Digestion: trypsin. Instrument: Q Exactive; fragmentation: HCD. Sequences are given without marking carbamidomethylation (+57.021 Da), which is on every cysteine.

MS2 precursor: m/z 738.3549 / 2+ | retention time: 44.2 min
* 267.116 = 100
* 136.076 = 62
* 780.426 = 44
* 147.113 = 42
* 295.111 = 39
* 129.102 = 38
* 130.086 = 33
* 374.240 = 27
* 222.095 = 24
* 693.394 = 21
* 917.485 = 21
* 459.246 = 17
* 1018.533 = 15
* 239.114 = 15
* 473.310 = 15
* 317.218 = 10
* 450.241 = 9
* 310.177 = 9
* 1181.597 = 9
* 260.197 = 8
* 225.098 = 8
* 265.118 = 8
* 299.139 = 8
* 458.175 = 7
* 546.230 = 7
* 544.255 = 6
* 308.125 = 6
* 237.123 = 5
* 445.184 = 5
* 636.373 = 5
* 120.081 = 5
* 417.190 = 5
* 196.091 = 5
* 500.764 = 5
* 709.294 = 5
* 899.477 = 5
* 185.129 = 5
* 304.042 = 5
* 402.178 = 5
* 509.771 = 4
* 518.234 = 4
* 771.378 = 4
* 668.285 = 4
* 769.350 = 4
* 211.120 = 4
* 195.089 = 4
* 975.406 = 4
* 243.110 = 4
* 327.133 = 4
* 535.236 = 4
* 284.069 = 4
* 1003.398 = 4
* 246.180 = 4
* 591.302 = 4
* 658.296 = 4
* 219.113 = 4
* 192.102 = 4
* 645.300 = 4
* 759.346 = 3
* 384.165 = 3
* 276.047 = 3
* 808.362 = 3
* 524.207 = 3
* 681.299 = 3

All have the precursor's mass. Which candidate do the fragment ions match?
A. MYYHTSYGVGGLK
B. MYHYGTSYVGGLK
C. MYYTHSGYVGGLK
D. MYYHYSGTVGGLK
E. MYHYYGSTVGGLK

Answer C: MYYTHSGYVGGLK. Matching the b and y ions to the spectrum gives 14 for A, 10 for B, 17 for C, 12 for D and 9 for E.

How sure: confident, 99%
Identified fragments: 267.116: a(2) | 136.076: Imm-Y | 780.426: y(8) | 147.113: y(1) | 295.111: b(2) | 129.102: y(1)-H2O | 130.086: y(1)-NH3 | 374.240: y(4) | 693.394: y(7) | 917.485: y(9) | 459.246: y(9)^2 | 1018.533: y(10) | 239.114: int TH | 473.310: y(5) | 317.218: y(3) | 450.241: y(9)-H2O^2 | 310.177: y(6)-NH3^2 | 1181.597: y(11) | 260.197: y(2) | 225.098: int HS | 265.118: int YT | 299.139: int YY-CO | 458.175: b(3) | 308.125: int SGY | 237.123: int YT-CO | 445.184: int HSGY | 636.373: y(6) | 500.764: y(10)-H2O^2 | 899.477: y(9)-H2O | 402.178: int YTH | 509.771: y(10)^2 | 211.120: int TH-CO | 975.406: a(8) | 327.133: int YY | 1003.398: b(8) | 591.302: y(11)^2 | 384.165: int YTH-H2O